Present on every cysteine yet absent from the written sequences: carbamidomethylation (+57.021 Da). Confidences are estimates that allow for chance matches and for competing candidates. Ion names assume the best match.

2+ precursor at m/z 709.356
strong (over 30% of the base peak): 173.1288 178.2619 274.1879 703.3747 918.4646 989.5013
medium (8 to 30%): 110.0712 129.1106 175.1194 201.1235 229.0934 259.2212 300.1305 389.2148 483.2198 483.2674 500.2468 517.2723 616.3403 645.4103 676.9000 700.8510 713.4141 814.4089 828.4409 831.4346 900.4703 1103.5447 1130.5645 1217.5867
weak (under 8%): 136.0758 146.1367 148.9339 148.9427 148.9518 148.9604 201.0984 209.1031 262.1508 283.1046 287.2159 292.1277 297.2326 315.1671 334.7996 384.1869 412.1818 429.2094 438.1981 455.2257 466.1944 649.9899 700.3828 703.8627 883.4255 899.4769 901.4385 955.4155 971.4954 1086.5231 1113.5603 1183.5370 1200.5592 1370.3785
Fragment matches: [(175.12, "y1"), (274.19, "y2"), (389.21, "y3"), (517.27, "y4"), (616.34, "y5"), (703.37, "y6"), (831.43, "y7"), (918.46, "y8"), (989.50, "y9"), (1103.54, "y10"), (1217.59, "y11"), (201.12, "b2"), (315.17, "b3"), (429.21, "b4"), (500.25, "b5"), (901.44, "b9"), (814.41, "y7-NH3"), (971.50, "y9-H2O"), (1086.52, "y10-NH3"), (1200.56, "y11-NH3"), (412.18, "b4-NH3"), (483.22, "b5-NH3"), (883.43, "b9-H2O"), (173.13, "a2"), (201.10, "internal-NN-CO"), (229.09, "internal-NN"), (300.13, "internal-NNA")]
Likeliest peptide: SLNNASQSVQDVR
Conf.: 99%
Calculated mass: 1416.6957 Da
Protein: Flagellar hook-associated protein 1 (flgKch, Q2KCE0)
Position in protein: 137-149
Taxon: Rhizobium etli
Specificity: one end was not made by the enzyme

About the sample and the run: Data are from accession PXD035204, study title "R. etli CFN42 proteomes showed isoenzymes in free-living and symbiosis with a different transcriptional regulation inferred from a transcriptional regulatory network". Sample organism: Rhizobium etli CFN 42. Recorded for this sample: strain: CFN42; material: free-living cells; setting: free-living culture; time: 6 h growth; medium: minimal medium with ammonium chloride and succinate. Protein digestion was performed with trypsin. Instrument: LTQ (fragmentation by HCD).